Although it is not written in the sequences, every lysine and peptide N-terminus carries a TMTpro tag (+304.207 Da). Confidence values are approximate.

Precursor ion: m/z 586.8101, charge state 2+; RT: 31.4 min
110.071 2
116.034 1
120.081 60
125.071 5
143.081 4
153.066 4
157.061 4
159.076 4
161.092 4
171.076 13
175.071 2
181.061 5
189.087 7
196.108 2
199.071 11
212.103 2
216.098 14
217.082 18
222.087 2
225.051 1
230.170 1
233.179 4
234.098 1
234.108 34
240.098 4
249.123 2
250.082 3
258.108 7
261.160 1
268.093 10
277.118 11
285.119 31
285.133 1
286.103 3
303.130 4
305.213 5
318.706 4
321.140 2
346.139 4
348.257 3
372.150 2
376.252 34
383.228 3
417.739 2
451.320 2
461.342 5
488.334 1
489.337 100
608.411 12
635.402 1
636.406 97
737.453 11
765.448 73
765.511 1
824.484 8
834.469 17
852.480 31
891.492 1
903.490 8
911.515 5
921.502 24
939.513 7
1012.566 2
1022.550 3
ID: ALFESSTN (0.99)
PTMs: only the fixed ones
Elemental formula: C45[13C]7H82N10[15N]2O18
Theoretical neutral mass: 1171.6046 Da
Share of listed intensity explained: 81%
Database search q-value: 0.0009
From protein: Unconventional myosin-VI (Myo6, Q64331)
Fragment ions:
116.034: y1-17
120.081: imm F
157.061: int SS-18
161.092: int ST-28
171.076: int ST-18
175.071: int SS
189.087: int ST
216.098: y2-18
217.082: y2-17
234.108: y2
249.123: int FE-28
261.160: int LF
277.118: int FE
303.130: y3-18
305.213: tag ion
321.140: y3
348.257: a1
376.252: b1
461.342: a2
489.337: b2
608.411: a3
636.406: b3
737.453: a4
765.448: b4
824.484: a5
834.469: b5-18
852.480: b5
911.515: a6
921.502: b6-18
939.513: b6
1022.550: b7-18

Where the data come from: Taxonomy: Mus musculus. Conditions of this sample: extract: streptavidin-enriched biotinylated proteins; fraction: fraction 4. Proteolytic enzyme: trypsin. How were the ions fragmented? By HCD.